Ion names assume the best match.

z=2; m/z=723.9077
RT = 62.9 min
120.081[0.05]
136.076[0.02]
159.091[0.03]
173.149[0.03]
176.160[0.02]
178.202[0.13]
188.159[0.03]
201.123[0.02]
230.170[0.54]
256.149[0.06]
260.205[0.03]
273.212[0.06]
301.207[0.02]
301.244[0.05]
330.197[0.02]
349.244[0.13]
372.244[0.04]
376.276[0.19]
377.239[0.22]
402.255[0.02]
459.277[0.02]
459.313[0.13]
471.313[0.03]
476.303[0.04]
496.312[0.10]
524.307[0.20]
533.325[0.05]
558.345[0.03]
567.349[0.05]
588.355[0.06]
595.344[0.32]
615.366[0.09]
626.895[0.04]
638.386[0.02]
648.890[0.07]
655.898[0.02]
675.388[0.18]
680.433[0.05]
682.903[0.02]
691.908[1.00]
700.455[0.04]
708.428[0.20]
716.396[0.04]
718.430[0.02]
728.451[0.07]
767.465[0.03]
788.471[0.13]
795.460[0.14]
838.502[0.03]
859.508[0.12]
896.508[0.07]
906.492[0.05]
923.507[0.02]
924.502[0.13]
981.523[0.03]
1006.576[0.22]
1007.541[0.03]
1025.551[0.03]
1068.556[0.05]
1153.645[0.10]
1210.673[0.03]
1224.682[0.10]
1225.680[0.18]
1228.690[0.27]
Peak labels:
| m/z | ion |
|---|---|
| 376.276 | y1 |
| 923.507 | y6 |
| 377.239 | b1 |
| 524.307 | b2 |
| 595.344 | b3 |
| 708.428 | b4 |
| 795.460 | b5 |
| 924.502 | b6 |
| 459.313 | y2-CH4SO |
| 588.355 | y3-CH4SO |
| 675.388 | y4-CH4SO |
| 788.471 | y5-CH4SO |
| 859.508 | y6-CH4SO |
| 1006.576 | y7-CH4SO |
| 906.492 | b6-H2O |
| 1007.541 | b7-CH4SO |
| 349.244 | a1 |
| 496.312 | a2 |
| 567.349 | a3 |
| 680.433 | a4 |
| 767.465 | a5 |
| 896.508 | a6 |
| 691.908 | prec-CH4SO²⁺ |
| 120.081 | immonium F |
| 230.170 | intact tag |
Possible identities:
  [TMT6plex]-FFALSEM[Oxidation]K[TMT6plex]: secure, 99%
PTMs: a TMT 6/10/11-plex tag on the N-terminus, oxidation on M7 and a TMT 6/10/11-plex tag on K8
Monoisotopic mass: 1445.7994 Da
Error: +1.0 ppm
Cleavages seen: 7 of 7
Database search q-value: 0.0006
Species: Mus musculus

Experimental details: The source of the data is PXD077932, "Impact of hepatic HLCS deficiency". The sample material stems from Mus musculus. For digestion, trypsin was used. Data were collected with HCD fragmentation on Orbitrap Fusion Lumos.